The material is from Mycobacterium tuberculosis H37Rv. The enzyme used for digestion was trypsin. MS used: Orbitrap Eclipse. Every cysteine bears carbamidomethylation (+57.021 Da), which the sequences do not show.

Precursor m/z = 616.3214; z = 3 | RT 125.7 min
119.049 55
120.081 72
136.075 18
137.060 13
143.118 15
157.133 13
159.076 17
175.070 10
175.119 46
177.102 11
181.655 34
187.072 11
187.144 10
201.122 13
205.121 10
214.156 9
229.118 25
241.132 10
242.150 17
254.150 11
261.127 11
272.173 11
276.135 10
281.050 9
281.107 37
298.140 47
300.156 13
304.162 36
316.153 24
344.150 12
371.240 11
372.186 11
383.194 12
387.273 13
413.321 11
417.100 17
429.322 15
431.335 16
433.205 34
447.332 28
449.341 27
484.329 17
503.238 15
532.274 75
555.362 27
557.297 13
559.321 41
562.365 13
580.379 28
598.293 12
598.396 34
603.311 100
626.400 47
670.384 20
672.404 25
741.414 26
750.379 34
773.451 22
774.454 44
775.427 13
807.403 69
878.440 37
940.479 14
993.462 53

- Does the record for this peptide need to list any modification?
  Modifications to report: none.

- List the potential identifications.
  DSLLQLAIDAGFAVEER
Probability: 0.99
Could also be: none found

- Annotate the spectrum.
  120.081 [immonium F]; 159.076 [internal-DA-CO]; 175.070 [a2]; 175.119 [y1]; 187.072 [internal-DA]; 201.122 [internal-SL]; 214.156 [internal-LQ-CO]; 229.118 [internal-ID]; 242.150 [internal-LQ]; 276.135 [internal-AGF]; 298.140 [b3-H2O]; 300.156 [internal-AID]; 304.162 [y2]; 316.153 [b3]; 433.205 [y3]; 532.274 [y4]; 557.297 [b5]; 603.311 [y5]; 670.384 [b6]; 741.414 [b7]; 750.379 [y6]; 807.403 [y7]; 878.440 [y8]; 993.462 [y9]
Likely interfering peptide: M[+15.9949]LASLIEEAVTIGDLVR, charge 3, m/z 616.01; its peaks: 261.127 [b2]; 387.273 [y3]; 559.321 [y5]; 672.404 [y6]; 773.451 [y7]